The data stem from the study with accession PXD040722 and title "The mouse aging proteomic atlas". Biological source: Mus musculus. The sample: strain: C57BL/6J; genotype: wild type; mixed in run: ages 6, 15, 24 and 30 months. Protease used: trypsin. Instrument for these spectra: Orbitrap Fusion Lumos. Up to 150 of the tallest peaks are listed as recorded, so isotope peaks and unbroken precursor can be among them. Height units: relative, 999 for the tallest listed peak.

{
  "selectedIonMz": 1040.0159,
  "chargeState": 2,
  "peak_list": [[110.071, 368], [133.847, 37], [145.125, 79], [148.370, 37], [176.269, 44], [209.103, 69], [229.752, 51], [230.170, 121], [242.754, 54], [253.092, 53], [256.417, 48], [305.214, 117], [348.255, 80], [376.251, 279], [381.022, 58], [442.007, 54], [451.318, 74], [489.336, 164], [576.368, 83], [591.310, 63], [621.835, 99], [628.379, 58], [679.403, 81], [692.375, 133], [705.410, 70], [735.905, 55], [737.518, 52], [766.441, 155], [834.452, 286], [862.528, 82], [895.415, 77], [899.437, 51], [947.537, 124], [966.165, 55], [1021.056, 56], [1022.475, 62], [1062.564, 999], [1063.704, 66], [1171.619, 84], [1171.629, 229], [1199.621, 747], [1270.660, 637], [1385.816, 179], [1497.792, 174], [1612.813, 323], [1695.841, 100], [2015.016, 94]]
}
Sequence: (+304.21)-AISEELDHALNDM(+15.99)TSI (confident)
Modified residues: a TMTpro tag on the N-terminus and oxidation on M13 | Calculated monoisotopic mass: 2078.0162 Da | Explained intensity: 72% | Source protein: Tropomyosin alpha-1 chain (Tpm1, P58771) | Position in protein: 269-284 | Precursor neutral mass: 2078.017 Da | Order not fixed by the main ion series: M13-I16
Annotation: 376.25: b1 +(+304.21)-A; 489.34: b2 +I; 576.37: b3 +S; 705.41: b4 +E; 834.45: b5 +E; 947.54: b6 +L; 1062.56: b7 +D; 1199.62: b8 +H; 1270.66: b9 +A; 692.38: b10 2+ +L; 1497.79: b11 +N; 1612.81: b12 +D; 591.31: b8-H2O 2+; 1695.84: b13-CH4SO; 348.26: a1; 1171.63: a8; 209.10: internal-HA; 253.09: internal-DH; 110.07: Imm-H; 305.21: intact tag